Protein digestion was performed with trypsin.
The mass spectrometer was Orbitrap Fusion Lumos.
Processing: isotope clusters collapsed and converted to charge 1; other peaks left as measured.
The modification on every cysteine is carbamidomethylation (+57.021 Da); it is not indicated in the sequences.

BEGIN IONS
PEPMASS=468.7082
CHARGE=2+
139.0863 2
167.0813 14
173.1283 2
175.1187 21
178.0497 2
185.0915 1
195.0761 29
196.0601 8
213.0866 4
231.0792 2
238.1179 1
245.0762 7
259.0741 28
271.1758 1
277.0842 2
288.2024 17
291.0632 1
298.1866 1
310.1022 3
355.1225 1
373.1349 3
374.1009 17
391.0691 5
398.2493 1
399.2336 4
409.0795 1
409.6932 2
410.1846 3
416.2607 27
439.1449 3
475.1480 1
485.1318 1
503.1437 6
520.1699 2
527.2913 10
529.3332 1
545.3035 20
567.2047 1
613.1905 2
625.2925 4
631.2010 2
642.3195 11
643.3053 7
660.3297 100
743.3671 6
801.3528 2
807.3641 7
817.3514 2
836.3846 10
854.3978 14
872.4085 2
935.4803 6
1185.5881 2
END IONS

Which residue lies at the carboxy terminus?
R, arginine.

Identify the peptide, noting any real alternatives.
EM[Oxidation]DEQIR (99%)

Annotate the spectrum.
175.1187 y1, 213.0866 b2-64, 245.0762 int DE, 259.0741 b2-18, 271.1758 y2-17, 277.0842 b2, 288.2024 y2, 355.1225 int DEQ-18, 373.1349 int DEQ, 374.1009 b3-18, 398.2493 y3-18, 399.2336 y3-17, 416.2607 y3, 503.1437 b4-18, 520.1699 int M[Oxidation]DEQ, 527.2913 y4-18, 545.3035 y4, 631.2010 b5-18, 642.3195 y5-18, 643.3053 y5-17, 660.3297 y5, 743.3671 y6-64, 807.3641 y6

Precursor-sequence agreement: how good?
m/z calculated: 468.7082. Resulting error: 0.0 ppm.

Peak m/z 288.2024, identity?
The ion observed at m/z 288.2024 is y2. It represents the last 2 residues (IR), charge 1+.

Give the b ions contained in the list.
b2.

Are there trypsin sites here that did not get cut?
It has none.